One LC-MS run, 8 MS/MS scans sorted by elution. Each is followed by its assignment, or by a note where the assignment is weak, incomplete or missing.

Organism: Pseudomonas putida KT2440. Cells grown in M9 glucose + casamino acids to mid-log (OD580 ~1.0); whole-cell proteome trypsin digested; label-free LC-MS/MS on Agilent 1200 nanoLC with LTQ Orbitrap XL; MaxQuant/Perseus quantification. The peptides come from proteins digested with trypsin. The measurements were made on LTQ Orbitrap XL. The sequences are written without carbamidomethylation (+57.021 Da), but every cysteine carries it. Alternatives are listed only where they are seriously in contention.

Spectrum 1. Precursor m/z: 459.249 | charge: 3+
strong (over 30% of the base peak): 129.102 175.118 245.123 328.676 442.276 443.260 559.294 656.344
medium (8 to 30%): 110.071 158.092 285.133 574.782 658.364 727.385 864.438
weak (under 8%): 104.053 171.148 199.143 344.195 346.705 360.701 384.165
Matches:
  VKHFHAPGGNGVR (prob. 98%)
Formula: C61H94N22O15; Theoretical neutral mass: 1374.7269 Da; Taxon: Pseudomonas putida; Order not fixed by the main ion series: V1-K2, H3-F4, G8-V12
Peak annotations: 175.118 is y1, 559.294 is y6, 656.344 is y7, 328.676 is y7++, 727.385 is y8, 864.438 is y9, 574.782 is y11++, 360.701 is b6++, 158.092 is y1-NH3, 285.133 is int. HF, 110.071 is imm(H)

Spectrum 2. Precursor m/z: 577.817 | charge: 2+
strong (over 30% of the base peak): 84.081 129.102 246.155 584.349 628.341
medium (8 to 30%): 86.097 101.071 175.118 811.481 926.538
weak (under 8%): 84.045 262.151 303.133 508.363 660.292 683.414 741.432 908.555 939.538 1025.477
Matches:
  NTQGAVPAGALR (prob. 90%)
Formula: C48H83N17O16; Theoretical neutral mass: 1153.6204 Da; Taxon: Pseudomonas putida; Order not fixed by the main ion series: N1-T2, G4-A5, P7-L11
Peak annotations: 175.118 is y1, 584.349 is y6, 683.414 is y7, 811.481 is y9, 939.538 is y10, 84.045 is imm(Q-NH3), 86.097 is imm(L/I), 101.071 is imm(Q)

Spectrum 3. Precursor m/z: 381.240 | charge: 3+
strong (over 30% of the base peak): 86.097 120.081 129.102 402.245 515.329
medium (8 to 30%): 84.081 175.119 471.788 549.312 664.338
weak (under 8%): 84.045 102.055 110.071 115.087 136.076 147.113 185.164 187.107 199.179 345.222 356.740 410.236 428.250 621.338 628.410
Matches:
  AKADKLIGGLR (prob. 98%)
Formula: C50H92N16O14; Theoretical neutral mass: 1140.6979 Da; Taxon: Pseudomonas putida; Order not fixed by the main ion series: A1-K2, A3-K5, G9-L10
Peak annotations: 175.119 is y1, 345.222 is y3, 402.245 is y4, 515.329 is y5, 628.410 is y6, 471.788 is y9++, 428.250 is int. ADKL, 84.081 is imm(K-NH3), 86.097 is imm(L/I)

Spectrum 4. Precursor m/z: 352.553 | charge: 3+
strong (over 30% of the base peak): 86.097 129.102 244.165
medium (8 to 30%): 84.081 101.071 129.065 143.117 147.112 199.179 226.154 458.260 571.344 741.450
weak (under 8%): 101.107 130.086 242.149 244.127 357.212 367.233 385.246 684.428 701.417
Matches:
  AGLITLKDPK (prob. 99%)
Formula: C48H86N12O14; Theoretical neutral mass: 1054.6386 Da; Taxon: Pseudomonas putida; Order not fixed by the main ion series: A1-G2, T5-D8
Peak annotations: 147.112 is y1, 244.165 is y2, 701.417 is y6, 129.065 is b2, 242.149 is b3, 129.102 is y1-H2O, 130.086 is y1-NH3, 226.154 is y2-H2O, 101.071 is a2, 244.127 is int. KD, 357.212 is int. LKD, 385.246 is int. GLIT, 458.260 is int. TLKD, 84.081 is imm(K-NH3), 86.097 is imm(L/I), 101.107 is imm(K)

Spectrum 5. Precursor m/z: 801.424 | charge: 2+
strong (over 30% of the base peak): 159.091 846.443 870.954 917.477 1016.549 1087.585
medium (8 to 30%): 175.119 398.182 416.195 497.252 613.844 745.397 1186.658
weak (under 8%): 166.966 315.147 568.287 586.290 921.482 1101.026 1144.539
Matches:
  AGWTVAVATNQSGIAR (prob. 99%)
Formula: C69H112N22O22; Theoretical neutral mass: 1600.8322 Da; Taxon: Pseudomonas putida; Order not fixed by the main ion series: A1-W3, N10-A15
Peak annotations: 175.119 is y1, 745.397 is y7, 846.443 is y8, 917.477 is y9, 1016.549 is y10, 1087.585 is y11, 1186.658 is y12, 315.147 is b3, 416.195 is b4, 586.290 is b6, 398.182 is b4-H2O, 497.252 is b5-H2O, 568.287 is b6-H2O, 159.091 is imm(W)

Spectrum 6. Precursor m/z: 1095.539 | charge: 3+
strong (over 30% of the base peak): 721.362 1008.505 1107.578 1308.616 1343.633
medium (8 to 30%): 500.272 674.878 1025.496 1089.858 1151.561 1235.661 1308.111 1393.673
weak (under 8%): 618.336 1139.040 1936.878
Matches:
  VLESAVANAEHNEGADVDDLKVSTVFVNEGR (prob. 90%)
Formula: C139H222N40O52; Theoretical neutral mass: 3283.5957 Da; Taxon: Pseudomonas putida; Order not fixed by the main ion series: V1-A5, N8-N12, E13-D19, S23-V25, F26-R31
Peak annotations: 721.362 is y6, 1008.505 is y9, 1107.578 is y10, 1235.661 is y11, 618.336 is y11++, 674.878 is y12++, 1025.496 is y19++, 1308.111 is y24++, 1343.633 is y25++, 500.272 is b5, 1936.878 is b19, 1139.040 is b22++, 1089.858 is parent-NH3+++, 1308.616 is y24++ M+1

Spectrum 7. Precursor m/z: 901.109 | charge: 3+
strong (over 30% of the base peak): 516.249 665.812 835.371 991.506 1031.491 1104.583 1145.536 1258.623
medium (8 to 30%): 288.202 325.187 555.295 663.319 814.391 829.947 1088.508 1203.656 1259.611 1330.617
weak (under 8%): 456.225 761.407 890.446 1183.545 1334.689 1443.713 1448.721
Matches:
  GTQYHINPTGNFIIGGPVGDCGLTGR (prob. 90%)
Formula: C117H181N35O37S; Theoretical neutral mass: 2700.3078 Da; Taxon: Pseudomonas putida; Order not fixed by the main ion series: G1-N7, T9-N11, P17-V18, G19-D20, C21-R26
Peak annotations: 663.319 is y6, 835.371 is y8, 1031.491 is y10, 516.249 is y10++, 1088.508 is y11, 1145.536 is y12, 1258.623 is y13, 814.391 is b7, 456.225 is b8++, 1183.545 is b11, 1330.617 is b12, 665.812 is b12++, 1443.713 is b13, 325.187 is int. INP
Likely also present: AAPLNMVITETGAATAAAK, charge 2, m/z 900.98; its peaks: 991.506 is y11, 1104.583 is y12, 1203.656 is y13, 1334.689 is y14

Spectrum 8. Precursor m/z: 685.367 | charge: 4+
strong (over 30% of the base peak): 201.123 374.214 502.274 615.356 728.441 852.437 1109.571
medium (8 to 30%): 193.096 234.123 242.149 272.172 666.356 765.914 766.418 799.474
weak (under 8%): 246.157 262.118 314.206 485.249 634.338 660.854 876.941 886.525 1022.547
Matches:
  SLLQGANINQYQHAVDVSALLQQAR with an M+1 precursor (prob. 80%)
  SLLQGADINQYQHAVDVSALLQQAR (prob. 10%)
Peak annotations (top candidate): 246.157 is y2, 374.214 is y3, 502.274 is y4, 615.356 is y5, 728.441 is y6, 799.474 is y7, 886.525 is y8, 201.123 is b2, 314.206 is b3, 876.941 is b16++, 485.249 is y4-NH3, 666.356 is b7-H2O, 1109.571 is b21-H2O++, 242.149 is int. LQ